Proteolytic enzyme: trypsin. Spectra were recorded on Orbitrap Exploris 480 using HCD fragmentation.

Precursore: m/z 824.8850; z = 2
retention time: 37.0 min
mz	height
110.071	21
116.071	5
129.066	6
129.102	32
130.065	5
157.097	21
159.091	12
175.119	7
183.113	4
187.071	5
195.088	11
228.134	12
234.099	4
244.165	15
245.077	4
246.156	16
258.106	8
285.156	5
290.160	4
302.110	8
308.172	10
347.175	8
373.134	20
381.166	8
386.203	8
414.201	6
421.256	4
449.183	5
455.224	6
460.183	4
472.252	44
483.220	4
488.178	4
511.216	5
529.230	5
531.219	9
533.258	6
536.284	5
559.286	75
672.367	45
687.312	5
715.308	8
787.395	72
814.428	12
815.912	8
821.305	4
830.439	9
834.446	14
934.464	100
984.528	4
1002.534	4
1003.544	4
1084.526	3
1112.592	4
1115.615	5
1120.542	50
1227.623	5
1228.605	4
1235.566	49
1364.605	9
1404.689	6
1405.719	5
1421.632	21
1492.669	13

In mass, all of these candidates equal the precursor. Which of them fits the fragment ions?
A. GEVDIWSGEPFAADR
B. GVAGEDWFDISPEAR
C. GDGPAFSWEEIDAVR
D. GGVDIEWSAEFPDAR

B fits best.

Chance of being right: 0.99
Assigned peaks: 129.066 [internal AG], 129.102 [a(2)], 157.097 [b(2)], 159.091 [Imm-W], 175.119 [y(1)], 187.071 [internal GE], 228.134 [b(3)], 245.077 [internal ED], 246.156 [y(2)], 258.106 [internal AGE], 285.156 [b(4)], 373.134 [internal AGED], 386.203 [a(5)], 414.201 [b(5)], 449.183 [internal DWF], 455.224 [y(4)-NH3], 472.252 [y(4)], 488.178 [internal GEDW], 511.216 [b(6)-H2O], 529.230 [b(6)], 559.286 [y(5)], 672.367 [y(6)], 687.312 [a(7)], 715.308 [b(7)], 787.395 [y(7)], 934.464 [y(8)], 1120.542 [y(9)], 1235.566 [y(10)], 1364.605 [y(11)], 1421.632 [y(12)], 1492.669 [y(13)]
Likely also present: HGLIDQGLPALWCPK [z=2] - 195.088 [b(2)], 244.165 [y(2)], 308.172 [b(3)], 347.175 [y(3)], 421.256 [b(4)], 536.284 [b(5)], 814.428 [y(7)], 834.446 [b(8)], 984.528 [y(9)], 1002.534 [b(10)], 1112.592 [y(10)], 1115.615 [b(11)], 1227.623 [y(11)]